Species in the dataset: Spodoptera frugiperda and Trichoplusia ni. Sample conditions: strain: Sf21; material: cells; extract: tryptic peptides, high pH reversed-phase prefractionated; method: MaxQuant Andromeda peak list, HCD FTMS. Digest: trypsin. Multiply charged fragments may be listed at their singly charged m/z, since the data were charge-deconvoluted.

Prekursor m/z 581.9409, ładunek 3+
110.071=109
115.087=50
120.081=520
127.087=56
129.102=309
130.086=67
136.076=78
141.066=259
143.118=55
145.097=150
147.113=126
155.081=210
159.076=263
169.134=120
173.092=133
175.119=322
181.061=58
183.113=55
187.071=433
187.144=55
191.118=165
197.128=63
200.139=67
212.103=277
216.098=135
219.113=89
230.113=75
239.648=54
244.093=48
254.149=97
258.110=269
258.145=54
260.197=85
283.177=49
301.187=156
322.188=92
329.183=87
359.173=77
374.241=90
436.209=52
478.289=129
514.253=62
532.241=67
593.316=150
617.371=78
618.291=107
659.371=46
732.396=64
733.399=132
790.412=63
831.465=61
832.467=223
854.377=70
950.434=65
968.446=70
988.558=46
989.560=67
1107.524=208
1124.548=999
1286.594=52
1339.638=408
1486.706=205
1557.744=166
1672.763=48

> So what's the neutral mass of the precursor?
It is 1742.801 Da, since (m/z − 1.00728) × 3 gives that value.

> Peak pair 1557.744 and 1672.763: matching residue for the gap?
The spacing comes out at 115.019. That corresponds to aspartate (D), residue mass 115.027.

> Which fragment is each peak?
imm. F = 120.08; internal PG-CO = 127.09; imm. Y = 136.08; internal PG = 155.08; a(2) = 159.08; y(1) = 175.12; b(2) = 187.07; internal AF-CO = 191.12; internal SQ = 216.10; internal AF = 219.11; a(3) = 230.11; y(3)^2 = 239.65; internal PGV = 254.15; b(3) = 258.11; y(6)^2 = 436.21; y(3) = 478.29; y(8)^2 = 514.25; internal PGVYD = 532.24; y(4) = 593.32; y(10)-NH3^2 = 618.29; y(6)-NH3 = 854.38; y(9)-NH3 = 1107.52; y(9) = 1124.55; y(11) = 1339.64; y(12) = 1486.71; y(13) = 1557.74; y(14) = 1672.76

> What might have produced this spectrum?
ADAFSQPGVYDDFRR [99%]

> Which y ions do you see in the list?
y1, y3, y4, y6, y8, y9, y11, y12, y13 and y14.

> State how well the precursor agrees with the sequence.
The calculated m/z is 581.9410, so the error is -0.2 ppm.

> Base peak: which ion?
m/z 1124.548 is identified as y(9), representing the last 9 residues (PGVYDDFRR), charge 1+.